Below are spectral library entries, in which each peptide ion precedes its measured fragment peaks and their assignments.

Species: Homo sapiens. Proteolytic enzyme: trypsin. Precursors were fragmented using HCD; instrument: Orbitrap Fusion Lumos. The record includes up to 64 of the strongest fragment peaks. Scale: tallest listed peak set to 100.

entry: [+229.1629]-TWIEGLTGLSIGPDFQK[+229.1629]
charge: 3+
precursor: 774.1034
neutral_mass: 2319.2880
| m/e | Abundance | Annotation |
| ---: | ---: | ---: |
| 110.071 | 15 |  |
| 120.081 | 60 | imm F |
| 136.075 | 50 |  |
| 155.081 | 16 | int GP |
| 159.091 | 20 | imm W |
| 173.129 | 11 | int LS-CO |
| 178.318 | 39 |  |
| 178.338 | 35 |  |
| 183.149 | 13 |  |
| 201.123 | 11 | int LS |
| 213.088 | 14 | int PD |
| 219.149 | 12 |  |
| 230.170 | 69 | intact tag |
| 233.166 | 10 |  |
| 254.150 | 12 |  |
| 270.108 | 14 | int GPD |
| 329.240 | 12 |  |
| 336.120 | 18 |  |
| 376.276 | 100 | y1 |
| 408.727 | 14 |  |
| 414.248 | 12 |  |
| 432.247 | 12 | y5^2+ |
| 463.309 | 33 |  |
| 504.337 | 34 | y2 |
| 506.783 | 11 |  |
| 517.295 | 22 | b2 |
| 530.355 | 11 |  |
| 535.302 | 17 |  |
| 562.376 | 25 |  |
| 615.403 | 11 |  |
| 627.401 | 18 |  |
| 630.379 | 21 | b3 |
| 651.403 | 47 | y3 |
| 652.396 | 12 |  |
| 679.434 | 17 |  |
| 686.445 | 13 |  |
| 691.410 | 13 |  |
| 759.424 | 32 | b4 |
| 766.429 | 21 | y4 |
| 815.478 | 22 |  |
| 816.446 | 70 | b5 |
| 827.482 | 14 |  |
| 845.490 | 21 |  |
| 854.480 | 11 |  |
| 862.001 | 42 |  |
| 863.482 | 62 | y5 |
| 901.523 | 16 |  |
| 920.503 | 95 | y6 |
| 929.526 | 43 | b6 |
| 951.542 | 12 |  |
| 958.578 | 16 |  |
| 967.511 | 10 |  |
| 988.569 | 17 |  |
| 1012.572 | 10 | b7-H2O |
| 1013.562 | 10 |  |
| 1030.572 | 14 | b7 |
| 1031.581 | 20 |  |
| 1033.594 | 16 | y7 |
| 1069.579 | 12 | b8-H2O |
| 1087.595 | 43 | b8 |
| 1120.616 | 13 | y8 |
| 1200.693 | 15 | b9 |
| 1201.678 | 11 |  |
| 1269.704 | 26 | b10-H2O |
Posterior probability: 0.99

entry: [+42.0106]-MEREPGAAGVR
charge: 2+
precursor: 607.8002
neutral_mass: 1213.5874
| m/e | Abundance | Annotation |
| ---: | ---: | ---: |
| 110.071 | 2 |  |
| 112.086 | 3 | imm R-NH3 |
| 115.086 | 5 |  |
| 116.070 | 5 |  |
| 142.097 | 2 |  |
| 146.063 | 11 | a1 |
| 148.831 | 8 |  |
| 155.082 | 2 | int PG |
| 157.109 | 3 | y1-H2O |
| 158.092 | 15 | y1-NH3 |
| 174.058 | 8 | b1 |
| 175.118 | 42 | y1 |
| 178.318 | 6 |  |
| 178.338 | 5 |  |
| 226.118 | 11 | int PGA |
| 230.170 | 8 |  |
| 241.131 | 4 |  |
| 251.113 | 25 |  |
| 257.161 | 6 | y2-NH3 |
| 269.124 | 20 |  |
| 269.157 | 3 |  |
| 297.156 | 5 | int PGAA |
| 303.104 | 2 | b2 |
| 314.182 | 16 | y7^2+ |
| 331.208 | 6 | y3 |
| 337.152 | 3 |  |
| 354.177 | 4 | int PGAAG |
| 380.157 | 2 |  |
| 385.217 | 4 | y4-NH3 |
| 398.169 | 5 |  |
| 402.247 | 7 | y4 |
| 425.252 | 5 |  |
| 431.207 | 4 | a3 |
| 448.239 | 4 | y9-NH3^2+ |
| 453.248 | 4 | int PGAAGV |
| 456.754 | 21 | y9^2+ |
| 459.202 | 23 | b3 |
| 473.280 | 4 | y5 |
| 521.276 | 3 | y10^2+ |
| 530.305 | 13 | y6 |
| 543.223 | 4 |  |
| 560.250 | 17 | a4 |
| 567.325 | 3 |  |
| 571.217 | 6 | b4-NH3 |
| 586.784 | 3 |  |
| 588.243 | 15 | b4 |
| 598.795 | 11 | precursor-H2O^2+ |
| 610.332 | 5 | y7-NH3 |
| 627.357 | 100 | y7 |
| 738.392 | 11 | y8-H2O |
| 742.317 | 15 | b6 |
| 756.399 | 28 | y8 |
| 785.358 | 12 | a7 |
| 813.357 | 23 | b7 |
| 856.397 | 17 | a8 |
| 884.392 | 12 | b8 |
| 895.471 | 11 | y9-NH3 |
| 913.420 | 10 | a9 |
| 941.413 | 44 | b9 |
| 1006.502 | 3 |  |
| 1012.487 | 35 | a10 |
| 1024.510 | 14 | y10-NH3 |
| 1040.486 | 8 | b10 |
| 1058.492 | 7 |  |
Posterior probability: 0.99

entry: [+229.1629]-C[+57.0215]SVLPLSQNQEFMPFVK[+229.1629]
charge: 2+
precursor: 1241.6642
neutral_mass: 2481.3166
| m/e | Abundance | Annotation |
| ---: | ---: | ---: |
| 110.071 | 2 |  |
| 118.909 | 2 |  |
| 120.080 | 3 | imm F |
| 138.055 | 6 |  |
| 170.928 | 3 |  |
| 173.149 | 3 |  |
| 173.625 | 3 |  |
| 178.332 | 41 |  |
| 204.087 | 4 |  |
| 230.169 | 37 | intact tag |
| 258.112 | 3 |  |
| 318.238 | 3 |  |
| 362.206 | 8 | a1 |
| 371.875 | 3 |  |
| 376.276 | 42 | y1 |
| 386.222 | 4 |  |
| 390.201 | 19 | b1 |
| 449.238 | 6 | a2 |
| 475.344 | 18 | y2 |
| 477.233 | 35 | b2 |
| 546.293 | 6 |  |
| 548.306 | 28 | a3 |
| 558.289 | 9 | b3-H2O |
| 575.314 | 7 |  |
| 576.301 | 80 | b3 |
| 622.417 | 5 | y3 |
| 661.393 | 10 | a4 |
| 689.386 | 98 | b4 |
| 719.352 | 2 |  |
| 719.465 | 100 | y4 |
| 731.482 | 3 |  |
| 743.880 | 4 |  |
| 772.405 | 4 |  |
| 786.444 | 8 | b5 |
| 797.376 | 7 |  |
| 801.452 | 5 |  |
| 850.506 | 21 | y5 |
| 871.519 | 6 |  |
| 897.986 | 7 |  |
| 899.518 | 16 | b6 |
| 981.828 | 4 |  |
| 986.555 | 8 | b7 |
| 997.573 | 12 | y6 |
| 1097.594 | 4 | b8-NH3 |
| 1108.606 | 4 | y7-H2O |
| 1114.616 | 5 | b8 |
| 1115.586 | 5 |  |
| 1126.607 | 6 | y7 |
| 1127.632 | 5 |  |
| 1219.188 | 3 |  |
| 1228.653 | 5 | b9 |
| 1233.162 | 7 | precursor-NH3^2+ |
| 1255.672 | 4 |  |
| 1368.719 | 5 | y9 |
| 1485.740 | 6 |  |
| 1583.804 | 4 | y11 |
| 1633.800 | 4 |  |
| 1794.951 | 5 |  |
Posterior probability: 0.99

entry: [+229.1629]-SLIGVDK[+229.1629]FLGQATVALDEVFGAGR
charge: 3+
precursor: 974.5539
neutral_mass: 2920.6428
| m/e | Abundance | Annotation |
| ---: | ---: | ---: |
| 120.080 | 20 | imm F |
| 138.054 | 33 |  |
| 175.117 | 23 | y1 |
| 178.314 | 13 |  |
| 178.334 | 55 |  |
| 204.085 | 12 |  |
| 230.168 | 87 | intact tag |
| 317.199 | 39 | b1 |
| 360.195 | 18 | y4 |
| 376.272 | 14 |  |
| 402.287 | 14 | a2 |
| 430.283 | 66 | b2 |
| 507.262 | 21 | y5 |
| 543.365 | 40 | b3 |
| 546.375 | 12 |  |
| 586.368 | 34 | b7^2+ |
| 600.380 | 20 | b4 |
| 606.326 | 27 | y6 |
| 645.908 | 26 |  |
| 659.903 | 66 | b8^2+ |
| 699.451 | 14 | b5 |
| 702.446 | 21 |  |
| 716.442 | 53 | b9^2+ |
| 735.369 | 100 | y7 |
| 744.954 | 27 | b10^2+ |
| 753.471 | 14 |  |
| 794.987 | 17 |  |
| 808.980 | 75 | b11^2+ |
| 814.475 | 71 | b6 |
| 844.500 | 46 | b12^2+ |
| 850.395 | 26 | y8 |
| 886.017 | 24 | b13-H2O^2+ |
| 895.022 | 43 | b13^2+ |
| 935.544 | 17 | b14-H2O^2+ |
| 944.558 | 30 | b14^2+ |
| 960.197 | 19 |  |
| 963.482 | 28 | y9 |
| 968.532 | 19 | precursor-H2O^3+ |
| 968.870 | 68 | precursor-NH3^3+ |
| 980.072 | 50 | b15^2+ |
| 988.471 | 18 |  |
| 1034.510 | 52 | y10 |
| 1037.114 | 16 |  |
| 1054.570 | 66 | y18^2+ |
| 1094.127 | 28 | b17^2+ |
| 1094.626 | 45 | b17^2+ M+1 |
| 1112.580 | 18 |  |
| 1133.577 | 25 | y11 |
| 1158.640 | 19 | b18^2+ |
| 1190.131 | 25 | y21^2+ |
| 1190.626 | 62 | y21^2+ M+1 |
| 1216.572 | 33 |  |
| 1234.624 | 40 | y12 |
| 1246.671 | 12 | y22^2+ |
| 1247.169 | 38 |  |
| 1303.708 | 18 |  |
| 1305.659 | 36 | y13 |
| 1347.223 | 29 |  |
| 1374.732 | 22 |  |
| 1382.753 | 23 |  |
| 1383.242 | 68 |  |
| 1433.744 | 12 |  |
| 1490.732 | 46 | y15 |
| 1603.799 | 14 |  |
Posterior probability: 0.99

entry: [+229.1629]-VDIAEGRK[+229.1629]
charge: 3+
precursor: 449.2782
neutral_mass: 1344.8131
| m/e | Abundance | Annotation |
| ---: | ---: | ---: |
| 110.071 | 8 |  |
| 120.081 | 7 |  |
| 136.075 | 4 |  |
| 175.119 | 6 |  |
| 178.318 | 4 |  |
| 178.337 | 3 |  |
| 186.153 | 4 |  |
| 188.160 | 4 |  |
| 201.124 | 4 |  |
| 230.170 | 100 | intact tag |
| 232.141 | 12 |  |
| 237.168 | 4 |  |
| 248.181 | 4 |  |
| 258.179 | 5 | y2-NH3^2+ |
| 295.203 | 65 | y3^2+ |
| 301.244 | 9 | a1 |
| 313.244 | 4 |  |
| 329.239 | 7 | b1 |
| 355.281 | 4 |  |
| 376.276 | 55 | y1 |
| 383.277 | 8 |  |
| 386.261 | 10 |  |
| 434.282 | 5 |  |
| 435.274 | 4 |  |
| 443.271 | 4 | precursor-H2O^3+ |
| 444.266 | 73 | b2 |
| 451.785 | 46 | y6^2+ |
| 471.348 | 4 |  |
| 473.329 | 5 |  |
| 485.780 | 6 | b7^2+ |
| 494.785 | 62 |  |
| 509.298 | 14 | y7^2+ |
| 515.350 | 5 | y2-NH3 |
| 529.355 | 6 | a3 |
| 532.365 | 6 |  |
| 545.303 | 7 |  |
| 557.349 | 36 | b3 |
| 558.832 | 9 |  |
| 572.371 | 22 | y3-NH3 |
| 573.366 | 4 |  |
| 586.340 | 7 |  |
| 587.342 | 12 |  |
| 594.351 | 5 |  |
| 594.851 | 28 |  |
| 595.352 | 50 |  |
| 595.855 | 56 |  |
| 628.386 | 29 | b4 |
| 683.403 | 5 |  |
| 701.412 | 11 | y4-NH3 |
| 729.429 | 8 |  |
| 746.439 | 4 |  |
| 747.446 | 8 |  |
| 757.427 | 22 | b5 |
| 772.448 | 8 | y5-NH3 |
| 814.448 | 4 | b6 |
| 831.451 | 4 |  |
| 832.437 | 5 |  |
| 833.441 | 7 |  |
| 1017.578 | 4 |  |
| 1018.564 | 4 |  |
| 1031.564 | 7 |  |
| 1033.564 | 10 |  |
| 1035.581 | 15 |  |
| 1037.582 | 7 |  |
Posterior probability: 0.99

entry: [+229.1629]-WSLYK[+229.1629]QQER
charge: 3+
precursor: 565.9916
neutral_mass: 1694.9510
| m/e | Abundance | Annotation |
| ---: | ---: | ---: |
| 110.071 | 48 |  |
| 120.080 | 23 |  |
| 136.075 | 26 | imm Y |
| 147.112 | 9 |  |
| 158.092 | 13 | y1-NH3 |
| 159.091 | 11 | imm W |
| 175.118 | 64 | y1 |
| 178.333 | 33 |  |
| 188.159 | 12 |  |
| 226.119 | 8 |  |
| 230.169 | 100 | intact tag |
| 248.183 | 10 |  |
| 276.171 | 10 |  |
| 294.180 | 11 |  |
| 308.170 | 8 |  |
| 345.196 | 9 |  |
| 376.274 | 24 |  |
| 400.228 | 20 |  |
| 416.252 | 8 | b1 |
| 501.281 | 7 |  |
| 503.279 | 14 | b2 |
| 541.595 | 10 |  |
| 546.095 | 12 |  |
| 546.354 | 9 |  |
| 548.295 | 8 |  |
| 552.316 | 7 |  |
| 554.852 | 10 |  |
| 560.304 | 8 |  |
| 561.355 | 20 |  |
| 568.842 | 13 | b5^2+ |
| 569.347 | 28 |  |
| 616.365 | 16 | b3 |
| 617.362 | 16 |  |
| 619.371 | 10 |  |
| 632.875 | 12 | b6^2+ |
| 640.860 | 14 | y8^2+ |
| 641.360 | 18 | y8^2+ M+1 |
| 673.416 | 7 |  |
| 683.400 | 14 |  |
| 697.409 | 11 |  |
| 701.891 | 17 |  |
| 702.391 | 30 |  |
| 730.369 | 9 |  |
| 731.370 | 12 |  |
| 734.397 | 27 |  |
| 747.925 | 13 |  |
| 761.416 | 14 | b8^2+ |
| 761.918 | 26 |  |
| 769.419 | 10 |  |
| 769.918 | 44 |  |
| 770.418 | 95 |  |
| 786.434 | 10 |  |
| 787.449 | 13 |  |
| 788.414 | 9 |  |
| 801.459 | 8 |  |
| 844.459 | 11 |  |
| 873.404 | 8 |  |
| 973.490 | 8 |  |
| 974.520 | 12 |  |
| 975.523 | 15 |  |
| 976.535 | 15 |  |
| 1381.687 | 8 |  |
| 1382.720 | 10 |  |
| 1385.719 | 9 |  |
Posterior probability: 0.98